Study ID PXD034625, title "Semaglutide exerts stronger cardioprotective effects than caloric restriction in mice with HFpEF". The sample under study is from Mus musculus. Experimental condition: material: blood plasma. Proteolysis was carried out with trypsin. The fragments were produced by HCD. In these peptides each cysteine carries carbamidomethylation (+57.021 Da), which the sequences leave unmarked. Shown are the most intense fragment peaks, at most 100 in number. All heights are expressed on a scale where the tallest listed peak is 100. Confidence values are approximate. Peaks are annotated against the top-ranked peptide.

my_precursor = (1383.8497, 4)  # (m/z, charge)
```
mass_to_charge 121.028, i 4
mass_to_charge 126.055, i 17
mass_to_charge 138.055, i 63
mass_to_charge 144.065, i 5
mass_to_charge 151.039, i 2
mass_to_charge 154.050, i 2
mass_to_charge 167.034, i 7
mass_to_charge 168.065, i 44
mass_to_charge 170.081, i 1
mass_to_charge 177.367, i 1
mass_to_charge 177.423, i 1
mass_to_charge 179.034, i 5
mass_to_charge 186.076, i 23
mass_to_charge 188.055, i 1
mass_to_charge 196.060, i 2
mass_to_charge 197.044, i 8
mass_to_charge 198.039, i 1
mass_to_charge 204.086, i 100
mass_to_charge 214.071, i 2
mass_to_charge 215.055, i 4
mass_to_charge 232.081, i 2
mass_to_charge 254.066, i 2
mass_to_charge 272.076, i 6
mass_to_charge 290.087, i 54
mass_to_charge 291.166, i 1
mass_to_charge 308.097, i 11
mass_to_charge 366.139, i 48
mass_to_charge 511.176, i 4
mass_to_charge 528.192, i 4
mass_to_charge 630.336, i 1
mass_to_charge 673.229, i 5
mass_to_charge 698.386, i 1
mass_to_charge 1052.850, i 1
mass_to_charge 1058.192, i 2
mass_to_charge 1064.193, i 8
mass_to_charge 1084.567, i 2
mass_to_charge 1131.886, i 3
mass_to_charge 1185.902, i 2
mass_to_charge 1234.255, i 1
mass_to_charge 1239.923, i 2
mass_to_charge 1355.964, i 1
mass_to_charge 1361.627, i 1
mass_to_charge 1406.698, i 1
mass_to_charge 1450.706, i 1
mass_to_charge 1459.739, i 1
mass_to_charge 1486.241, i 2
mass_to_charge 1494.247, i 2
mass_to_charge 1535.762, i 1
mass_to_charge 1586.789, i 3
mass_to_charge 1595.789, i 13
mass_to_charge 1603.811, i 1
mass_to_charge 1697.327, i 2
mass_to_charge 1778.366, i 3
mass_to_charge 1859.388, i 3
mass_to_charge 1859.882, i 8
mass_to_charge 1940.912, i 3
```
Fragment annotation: {"204.086": "HexNAc oxonium", "138.055": "HexNAc fragment oxonium", "290.087": "NeuGc-H2O oxonium", "366.139": "HexHexNAc oxonium", "168.065": "HexNAc-2H2O oxonium", "186.076": "HexNAc-H2O oxonium", "1595.789": "Y1++", "308.097": "NeuGc oxonium", "1859.882": "Y4++ isotope", "1064.193": "Y1+++", "144.065": "HexNAc fragment oxonium", "528.192": "Hex2HexNAc oxonium", "1859.388": "Y4++", "1778.366": "Y3++", "1131.886": "Y2+++", "1185.902": "Y3+++", "1084.567": "y9+", "1494.247": "Y0++", "1697.327": "Y2++", "1239.923": "Y4+++", "291.166": "y3+", "630.336": "b5+", "1459.739": "y12+", "698.386": "y6+"}
Leading candidate: ELHHLQEQN(HexNAc4Hex5NeuGc3)VSNVFLDKEEFFIGSK at M+1 (90%)
Modified residues: an N-glycan of composition HexNAc4Hex5NeuGc3 on N9
Share of listed intensity explained: 81%
Bond coverage: 5 of 24
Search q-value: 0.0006
From protein: Ceruloplasmin (Cp, Q61147)
Observed mass: 5531.370 Da (M+1 peak)
Order taken from the database: E1-L5, Q6-V13, F14-D16, K17-E19, F20-I22, G23-K25